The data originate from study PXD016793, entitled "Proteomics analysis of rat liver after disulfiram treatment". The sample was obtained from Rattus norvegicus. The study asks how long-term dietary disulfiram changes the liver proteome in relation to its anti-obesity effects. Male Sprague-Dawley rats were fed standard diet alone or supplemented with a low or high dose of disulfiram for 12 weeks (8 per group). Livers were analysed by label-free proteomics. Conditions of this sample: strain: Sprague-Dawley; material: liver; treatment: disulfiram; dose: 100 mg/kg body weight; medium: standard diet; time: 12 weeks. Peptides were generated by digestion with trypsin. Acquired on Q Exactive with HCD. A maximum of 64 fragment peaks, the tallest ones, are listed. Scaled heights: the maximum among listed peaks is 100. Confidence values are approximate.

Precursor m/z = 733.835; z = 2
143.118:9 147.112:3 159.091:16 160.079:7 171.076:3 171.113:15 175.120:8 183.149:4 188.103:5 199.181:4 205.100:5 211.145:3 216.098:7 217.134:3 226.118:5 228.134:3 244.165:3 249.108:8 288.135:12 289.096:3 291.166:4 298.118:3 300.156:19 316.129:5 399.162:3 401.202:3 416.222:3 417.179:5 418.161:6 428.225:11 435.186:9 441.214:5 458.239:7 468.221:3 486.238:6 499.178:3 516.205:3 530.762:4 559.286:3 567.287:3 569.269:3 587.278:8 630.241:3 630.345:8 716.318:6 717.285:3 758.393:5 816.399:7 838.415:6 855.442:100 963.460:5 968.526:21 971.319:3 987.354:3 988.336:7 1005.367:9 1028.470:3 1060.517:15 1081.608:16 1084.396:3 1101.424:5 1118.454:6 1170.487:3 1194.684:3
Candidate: GDFSPFGNTQGPSR (prob. 90%)
Chemical formula: C63H91N19O22
Calculated monoisotopic mass: 1465.6586 Da
Bond coverage: 5 of 13
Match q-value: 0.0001
Observed mass: 1465.655 Da
Interpreted peaks:
* 175.120 = y1
* 416.222 = y4
* 816.399 = y8
* 963.460 = y9
* 1060.517 = y10
* 530.762 = y10 2+
Looks chimeric with: NTNDANSC(+57.02)QIIIPQNQVNR/3 at m/z 733.69, with b2 216.098, b5 516.205, b7 717.285, y6 758.393, y7 855.442, y8 968.526, b9 1005.367, y9 1081.608, b10 1118.454